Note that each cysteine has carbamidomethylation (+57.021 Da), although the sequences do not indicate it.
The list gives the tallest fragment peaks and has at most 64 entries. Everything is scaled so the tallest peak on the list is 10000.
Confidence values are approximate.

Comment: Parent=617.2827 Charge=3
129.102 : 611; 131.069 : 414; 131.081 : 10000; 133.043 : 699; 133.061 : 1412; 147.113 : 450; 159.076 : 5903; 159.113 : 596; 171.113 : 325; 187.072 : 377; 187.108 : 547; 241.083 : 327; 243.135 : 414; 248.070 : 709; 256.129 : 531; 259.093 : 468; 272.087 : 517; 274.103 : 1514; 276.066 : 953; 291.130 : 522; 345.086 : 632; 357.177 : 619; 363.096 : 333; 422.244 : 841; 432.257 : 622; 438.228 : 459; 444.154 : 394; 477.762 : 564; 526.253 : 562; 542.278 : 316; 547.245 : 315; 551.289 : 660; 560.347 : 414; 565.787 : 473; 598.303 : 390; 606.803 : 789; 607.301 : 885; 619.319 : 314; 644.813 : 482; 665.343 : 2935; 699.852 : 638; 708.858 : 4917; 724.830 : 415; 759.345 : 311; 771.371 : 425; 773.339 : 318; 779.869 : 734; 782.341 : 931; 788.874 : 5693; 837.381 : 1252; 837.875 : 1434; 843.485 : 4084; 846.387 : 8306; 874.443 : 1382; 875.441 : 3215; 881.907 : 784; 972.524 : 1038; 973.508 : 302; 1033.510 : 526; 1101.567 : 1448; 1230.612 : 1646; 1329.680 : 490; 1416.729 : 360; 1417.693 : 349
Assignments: 147.11 [y1 +K], 432.26 [y3 +RE], 560.35 [y4 +K], 843.49 [y6 +PW], 422.24 [y6^2], 972.52 [y7 +E], 1101.57 [y8 +E], 551.29 [y8^2], 1230.61 [y9 +E], 1329.68 [y10 +V], 665.34 [y10^2], 708.86 [y11^2 +S], 788.87 [y12^2 +C], 526.25 [y12^3], 846.39 [y13^2 +D], 881.91 [y14^2 +A], 159.08 [b2 +SA], 274.10 [b3 +D], 129.10 [y1-H2O], 477.76 [y7-H2O^2], 542.28 [y8-H2O^2], 606.80 [y9-H2O^2], 607.30 [y9-NH3^2], 699.85 [y11-H2O^2], 779.87 [y12-H2O^2], 837.38 [y13-H2O^2], 837.88 [y13-NH3^2], 131.08 [a2], 159.11 [int(SV-CO)], 187.07 [int(AD)], 187.11 [int(SV)], 241.08 [int(EE-H2O)], 248.07 [int(CS)], 259.09 [int(EE)], 276.07 [int(DC)], 345.09 [int(DCS-H2O)], 363.10 [int(DCS)], 133.04 [C(cam) immonium]
Proposed sequence: SADCSVEEEPWKREK
ID confidence: very strong
Mods: only the fixed ones
Formula: C77H120N22O29S
Calculated monoisotopic mass: 1848.8312 Da
Precursor error: -2.7 ppm
Backbone bonds with an ion: 12 of 14
Observed mass: 1848.826 Da

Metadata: Organisms in this study: Homo sapiens and Mus musculus. Sample details: strain: C57BL/6; material: cerebellum; genotype: wild type; extract: whole tissue lysate (8 M urea); method: Orbitrap Exploris 480. Protease: trypsin. The technique used to fragment the peptides was HCD.